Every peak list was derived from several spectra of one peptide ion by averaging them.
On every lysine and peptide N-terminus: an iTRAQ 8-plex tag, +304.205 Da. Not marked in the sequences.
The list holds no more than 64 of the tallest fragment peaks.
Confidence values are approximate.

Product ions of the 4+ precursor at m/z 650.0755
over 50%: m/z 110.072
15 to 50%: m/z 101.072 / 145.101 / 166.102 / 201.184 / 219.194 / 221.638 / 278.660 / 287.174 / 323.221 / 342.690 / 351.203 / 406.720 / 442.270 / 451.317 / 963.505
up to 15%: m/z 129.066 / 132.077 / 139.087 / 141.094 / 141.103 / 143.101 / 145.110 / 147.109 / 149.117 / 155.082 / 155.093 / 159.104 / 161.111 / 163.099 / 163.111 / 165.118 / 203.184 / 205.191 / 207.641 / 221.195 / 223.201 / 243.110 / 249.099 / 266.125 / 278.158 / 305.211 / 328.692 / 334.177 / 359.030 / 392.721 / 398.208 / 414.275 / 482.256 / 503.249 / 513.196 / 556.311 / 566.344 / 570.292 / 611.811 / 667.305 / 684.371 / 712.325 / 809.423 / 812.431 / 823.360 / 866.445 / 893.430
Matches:
#1 HNQQPTETEHQPGNEDK [0.99]
PTMs: only the fixed ones
Monoisotopic mass: 2596.2727 Da
Bonds covered: 10 of 16
Protein match: Hydrogenase-1 small chain (hyaA, P69739)
Organism: Escherichia coli
Residues the ladder does not order: P5-E7, T8-Q11, N14-E15
Explained peaks: 101.072 Imm-Q; 110.072 Imm-H; 155.082 internal PG; 221.638 b1^2; 243.110 internal NQ; 266.125 internal HQ; 278.660 b2^2; 305.211 intact tag; 334.177 b3-NH3^2; 342.690 b3^2; 398.208 b4-NH3^2; 406.720 b4^2; 414.275 a1; 442.270 b1; 451.317 y1; 482.256 y6^2; 513.196 internal PGNED; 556.311 b2; 566.344 y2; 570.292 b7^2; 611.811 b8-H2O^2; 684.371 b3; 809.423 y4; 812.431 b4; 866.445 y5; 893.430 y13^2; 963.505 y6

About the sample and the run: The sample originates from Escherichia coli. Dissociation method: HCD.